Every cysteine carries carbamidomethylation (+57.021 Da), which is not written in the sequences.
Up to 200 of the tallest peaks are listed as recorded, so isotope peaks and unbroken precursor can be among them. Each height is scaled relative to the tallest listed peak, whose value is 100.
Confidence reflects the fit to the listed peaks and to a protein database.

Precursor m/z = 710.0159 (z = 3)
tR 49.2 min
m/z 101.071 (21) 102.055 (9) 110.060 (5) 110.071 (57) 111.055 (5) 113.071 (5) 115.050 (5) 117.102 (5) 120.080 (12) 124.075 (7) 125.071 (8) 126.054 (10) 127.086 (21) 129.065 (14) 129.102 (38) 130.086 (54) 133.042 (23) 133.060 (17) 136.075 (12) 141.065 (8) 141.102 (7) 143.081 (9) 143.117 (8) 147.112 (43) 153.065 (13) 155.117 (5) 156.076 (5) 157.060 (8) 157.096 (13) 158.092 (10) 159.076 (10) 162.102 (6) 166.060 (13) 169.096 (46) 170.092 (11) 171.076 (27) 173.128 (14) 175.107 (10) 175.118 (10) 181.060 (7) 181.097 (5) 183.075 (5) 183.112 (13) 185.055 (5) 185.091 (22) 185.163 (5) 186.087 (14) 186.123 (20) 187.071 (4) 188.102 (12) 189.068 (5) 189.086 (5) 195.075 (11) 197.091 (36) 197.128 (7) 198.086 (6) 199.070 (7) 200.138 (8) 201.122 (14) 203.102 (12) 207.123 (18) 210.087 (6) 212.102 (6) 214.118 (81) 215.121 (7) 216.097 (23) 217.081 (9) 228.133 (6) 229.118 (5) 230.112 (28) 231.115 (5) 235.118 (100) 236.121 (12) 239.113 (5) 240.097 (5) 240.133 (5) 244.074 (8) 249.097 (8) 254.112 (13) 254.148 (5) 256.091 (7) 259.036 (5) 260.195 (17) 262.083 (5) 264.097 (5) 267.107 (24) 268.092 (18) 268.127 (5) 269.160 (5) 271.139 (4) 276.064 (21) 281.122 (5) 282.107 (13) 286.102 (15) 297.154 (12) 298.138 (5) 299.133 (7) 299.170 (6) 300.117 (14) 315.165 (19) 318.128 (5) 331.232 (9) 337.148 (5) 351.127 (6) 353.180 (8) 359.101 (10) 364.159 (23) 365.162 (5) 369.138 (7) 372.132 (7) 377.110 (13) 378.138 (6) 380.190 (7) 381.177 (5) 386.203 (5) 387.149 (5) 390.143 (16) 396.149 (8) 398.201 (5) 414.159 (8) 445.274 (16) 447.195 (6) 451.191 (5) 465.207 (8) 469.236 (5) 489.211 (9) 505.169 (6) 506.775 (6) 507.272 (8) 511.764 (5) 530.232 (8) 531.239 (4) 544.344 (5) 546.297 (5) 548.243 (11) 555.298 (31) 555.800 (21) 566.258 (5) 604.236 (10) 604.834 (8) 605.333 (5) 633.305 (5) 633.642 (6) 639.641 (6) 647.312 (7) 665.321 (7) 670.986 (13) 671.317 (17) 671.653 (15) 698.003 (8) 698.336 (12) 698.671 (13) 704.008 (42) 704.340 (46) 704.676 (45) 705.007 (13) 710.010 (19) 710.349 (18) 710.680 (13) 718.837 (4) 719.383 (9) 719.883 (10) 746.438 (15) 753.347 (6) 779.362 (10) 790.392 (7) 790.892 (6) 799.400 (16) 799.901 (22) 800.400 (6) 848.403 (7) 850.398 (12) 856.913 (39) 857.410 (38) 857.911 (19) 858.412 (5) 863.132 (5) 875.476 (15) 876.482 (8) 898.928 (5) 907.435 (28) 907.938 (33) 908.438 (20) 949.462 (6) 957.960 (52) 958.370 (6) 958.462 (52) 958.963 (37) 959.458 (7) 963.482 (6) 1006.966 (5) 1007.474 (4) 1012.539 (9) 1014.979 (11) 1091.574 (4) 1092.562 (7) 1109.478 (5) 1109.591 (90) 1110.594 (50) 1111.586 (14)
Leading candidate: VNTTDCTQVPHETTVNALK
Conf.: high
Alternative assignments: none close
Modifications: only the fixed ones
Matched intensity: 70%
Cleavages seen: 16 of 18
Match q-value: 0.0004
Protein match: BMA-DLG-1 (Bma-dlg-1, A0A0I9N4K6)
Location: 229-247
Protein's organism: Brugia malayi
Stretches of unproven order: T7-Q8
Identified fragments: 235.12 is internal-PH, 1109.59 is y_10, 214.12 is b_2, 110.07 is Imm-H, 130.09 is y_1-NH3, 958.46 is y_17++ isotope, 957.96 is y_17++, 1110.59 is y_10 isotope, 704.34 is p-H2O+++ isotope, 704.68 is p-H2O+++ 2nd isotope, 147.11 is y_1, 704.01 is p-H2O+++, 856.91 is y_15++, 129.10 is y_1-H2O, 857.41 is y_15++ isotope, 958.96 is y_17++ 2nd isotope, 197.09 is b_2-NH3, 907.94 is y_16++ isotope, 555.30 is y_10++, 907.44 is y_16++, 230.11 is internal-TQ, 267.11 is internal-HE, 216.10 is internal-NT, 133.04 is Imm-C(cam), 364.16 is internal-PHE, 799.90 is y_14++ isotope, 185.09 is internal-TT-H2O, 555.80 is y_10++ isotope, 101.07 is Imm-Q, 276.06 is internal-DC, 908.44 is y_16++ 2nd isotope, 186.12 is a_2, 857.91 is y_15++ 2nd isotope, 315.17 is b_3, 710.01 is p+++, 710.35 is p+++ isotope, 207.12 is internal-PH-CO, 260.20 is y_2, 390.14 is internal-CTQ, 799.40 is y_14++, 445.27 is y_4, 746.44 is y_7, 875.48 is y_8, 201.12 is internal-TV, 300.12 is internal-TTD-H2O, 173.13 is internal-TV-CO, 186.09 is internal-NA, 710.68 is p+++ 2nd isotope, 705.01 is p-H2O+++ 3rd isotope, 377.11 is internal-TDC, 183.11 is internal-TV-H2O, 297.15 is b_3-H2O, 188.10 is internal-NT-CO, 203.10 is internal-TT, 236.12 is internal-PH isotope, 1014.98 is y_18++, 719.88 is y_13++ isotope, 175.11 is internal-TT-CO, 359.10 is internal-TDC-H2O, 158.09 is internal-NA-CO, 217.08 is internal-TD, 331.23 is y_3, 719.38 is y_13++, 102.06 is Imm-E, 1012.54 is y_9, 489.21 is internal-CTQV, 249.10 is internal-HE-H2O, 876.48 is y_8 isotope, 604.83 is y_11++, 200.14 is internal-QV-CO, 465.21 is internal-PHET, 244.07 is internal-CT-H2O, 1092.56 is y_10-NH3, 215.12 is b_2 isotope, 959.46 is y_17++ 3rd isotope, 197.13 is internal-VP, 372.13 is internal-CTQ-H2O, 665.32 is internal-PHETTV, 848.40 is y_15-NH3++, 199.07 is internal-TD-H2O, 790.39 is y_14-H2O++, 299.17 is internal-NAL, 506.78 is y_9++, 198.09 is internal-NT-H2O, 228.13 is internal-QV, 212.10 is internal-TQ-H2O, 505.17 is internal-DCTQ, 800.40 is y_14++ 2nd isotope, 790.89 is y_14-H2O++ isotope, 231.12 is internal-TQ isotope, 858.41 is y_15++ 3rd isotope, 318.13 is internal-TTD, 605.33 is y_11++ isotope, 566.26 is internal-PHETT, 398.20 is b_4-H2O, 262.08 is internal-CT, 898.93 is y_16-NH3++, 386.20 is internal-TVNA, 365.16 is internal-PHE isotope, 239.11 is internal-HE-CO, 298.14 is b_3-NH3, 546.30 is y_10-H2O++, 189.09 is internal-TD-CO, 544.34 is y_5, 1091.57 is y_10-H2O

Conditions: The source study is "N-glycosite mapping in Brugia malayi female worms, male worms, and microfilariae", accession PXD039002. Sample: Brugia malayi. Sample conditions: material: microfilariae; time: microfilariae; treatment: PNGase F deglycosylation in 18O water; extract: total tryptic peptides (no enrichment). The peptides result from digestion with trypsin. Acquisition: HCD on Q Exactive.